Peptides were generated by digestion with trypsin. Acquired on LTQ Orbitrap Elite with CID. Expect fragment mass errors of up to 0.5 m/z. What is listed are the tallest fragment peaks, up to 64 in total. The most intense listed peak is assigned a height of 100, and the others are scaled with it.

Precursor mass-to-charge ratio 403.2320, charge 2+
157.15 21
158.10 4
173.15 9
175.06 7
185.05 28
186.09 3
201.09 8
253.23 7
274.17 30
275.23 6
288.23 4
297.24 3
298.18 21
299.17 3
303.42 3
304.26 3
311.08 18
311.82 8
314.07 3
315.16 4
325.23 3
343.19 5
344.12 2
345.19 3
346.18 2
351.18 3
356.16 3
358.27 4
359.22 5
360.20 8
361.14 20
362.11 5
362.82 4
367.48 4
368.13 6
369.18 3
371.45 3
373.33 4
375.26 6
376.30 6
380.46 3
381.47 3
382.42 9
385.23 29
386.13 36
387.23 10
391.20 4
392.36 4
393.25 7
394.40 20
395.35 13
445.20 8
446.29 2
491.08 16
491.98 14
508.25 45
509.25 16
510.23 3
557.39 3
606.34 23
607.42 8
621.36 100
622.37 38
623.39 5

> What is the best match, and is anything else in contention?
AIIFGER (secure)

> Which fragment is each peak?
175.06 is y1, 361.14 is y3, 508.25 is y4, 621.36 is y5, 311.08 is y5^2+, 185.05 is b2, 298.18 is b3, 445.20 is b4, 343.19 is y3-H2O, 157.15 is a2, 394.40 is p-H2O^2+, 362.11 is y3 M+1, 446.29 is b4 M+1, 509.25 is y4 M+1, 622.37 is y5 M+1